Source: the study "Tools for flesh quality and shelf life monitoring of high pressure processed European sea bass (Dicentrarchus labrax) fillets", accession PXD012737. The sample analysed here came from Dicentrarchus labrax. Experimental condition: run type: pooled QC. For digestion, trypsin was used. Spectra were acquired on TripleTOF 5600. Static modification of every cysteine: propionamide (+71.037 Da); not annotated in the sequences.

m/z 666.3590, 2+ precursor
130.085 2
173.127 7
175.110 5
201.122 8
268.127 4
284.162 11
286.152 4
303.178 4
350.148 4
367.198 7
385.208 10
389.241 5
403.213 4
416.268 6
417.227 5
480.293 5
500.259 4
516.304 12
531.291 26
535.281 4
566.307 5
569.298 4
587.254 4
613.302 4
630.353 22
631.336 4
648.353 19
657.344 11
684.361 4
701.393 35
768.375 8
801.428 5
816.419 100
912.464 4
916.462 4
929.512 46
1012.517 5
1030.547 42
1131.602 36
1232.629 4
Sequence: VTTTLDAVDIQR
Estimated confidence: very high
Molecular formula: C56H98N16O21
Intensity explained: 83%
Cleavages seen: 10 of 11
Organism: Dicentrarchus labrax
Residues the ladder does not order: Q11-R12
Peak annotations:
* 173.13 = a2
* 201.12 = b2
* 284.16 = b3-H2O
* 286.15 = y2-NH3
* 303.18 = y2
* 385.21 = b4-H2O
* 403.21 = b4
* 416.27 = y3
* 516.30 = b5
* 531.29 = y4
* 566.31 = y10++
* 630.35 = y5
* 631.34 = b6
* 657.34 = prec-H2O++
* 684.36 = b7-H2O
* 701.39 = y6
* 801.43 = b8
* 816.42 = y7
* 912.46 = y8-NH3
* 916.46 = b9
* 929.51 = y8
* 1030.55 = y9
* 1131.60 = y10
* 1232.63 = y11